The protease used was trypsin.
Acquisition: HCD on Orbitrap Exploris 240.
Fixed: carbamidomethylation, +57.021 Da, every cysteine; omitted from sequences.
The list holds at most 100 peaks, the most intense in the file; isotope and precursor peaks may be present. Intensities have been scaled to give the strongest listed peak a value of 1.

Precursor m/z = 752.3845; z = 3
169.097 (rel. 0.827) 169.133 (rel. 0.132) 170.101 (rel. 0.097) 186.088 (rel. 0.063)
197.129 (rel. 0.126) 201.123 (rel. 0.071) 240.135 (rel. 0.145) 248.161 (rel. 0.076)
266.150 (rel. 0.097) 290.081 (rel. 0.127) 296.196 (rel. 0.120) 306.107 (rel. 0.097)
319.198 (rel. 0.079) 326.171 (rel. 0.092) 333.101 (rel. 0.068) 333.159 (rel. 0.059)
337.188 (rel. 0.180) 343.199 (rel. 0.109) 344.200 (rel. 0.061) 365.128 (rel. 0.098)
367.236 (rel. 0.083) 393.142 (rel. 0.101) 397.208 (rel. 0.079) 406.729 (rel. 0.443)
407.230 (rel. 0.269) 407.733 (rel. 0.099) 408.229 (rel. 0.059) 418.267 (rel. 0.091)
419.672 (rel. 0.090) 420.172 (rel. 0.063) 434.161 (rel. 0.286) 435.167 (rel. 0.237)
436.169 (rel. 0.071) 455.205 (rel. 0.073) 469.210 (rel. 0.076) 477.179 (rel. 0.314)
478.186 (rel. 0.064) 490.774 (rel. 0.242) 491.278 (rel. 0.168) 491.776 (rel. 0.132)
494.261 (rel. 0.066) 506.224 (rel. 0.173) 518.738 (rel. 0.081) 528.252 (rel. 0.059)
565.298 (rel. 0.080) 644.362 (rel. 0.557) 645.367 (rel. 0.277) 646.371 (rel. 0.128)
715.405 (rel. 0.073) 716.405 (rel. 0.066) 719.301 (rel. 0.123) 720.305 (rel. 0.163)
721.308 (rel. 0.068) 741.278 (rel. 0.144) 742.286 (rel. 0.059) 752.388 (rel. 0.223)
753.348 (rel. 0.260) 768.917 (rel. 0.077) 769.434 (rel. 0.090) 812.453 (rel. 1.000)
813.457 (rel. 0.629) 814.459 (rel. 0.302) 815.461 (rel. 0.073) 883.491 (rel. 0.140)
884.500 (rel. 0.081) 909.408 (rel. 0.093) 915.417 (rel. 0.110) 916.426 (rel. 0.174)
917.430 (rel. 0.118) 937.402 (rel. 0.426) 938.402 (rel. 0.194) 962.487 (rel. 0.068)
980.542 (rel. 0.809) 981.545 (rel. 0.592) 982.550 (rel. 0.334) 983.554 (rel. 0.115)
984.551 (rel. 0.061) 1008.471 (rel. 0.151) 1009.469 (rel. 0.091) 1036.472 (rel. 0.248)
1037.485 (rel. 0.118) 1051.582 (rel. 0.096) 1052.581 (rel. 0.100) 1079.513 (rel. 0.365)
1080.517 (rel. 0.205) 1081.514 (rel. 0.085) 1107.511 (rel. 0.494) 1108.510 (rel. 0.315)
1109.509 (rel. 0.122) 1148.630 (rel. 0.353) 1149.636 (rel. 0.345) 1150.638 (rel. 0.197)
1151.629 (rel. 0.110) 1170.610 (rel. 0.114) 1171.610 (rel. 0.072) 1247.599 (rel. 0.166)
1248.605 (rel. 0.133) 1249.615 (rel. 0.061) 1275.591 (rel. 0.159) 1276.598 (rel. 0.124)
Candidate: not identified
Observed mass: 2254.132 Da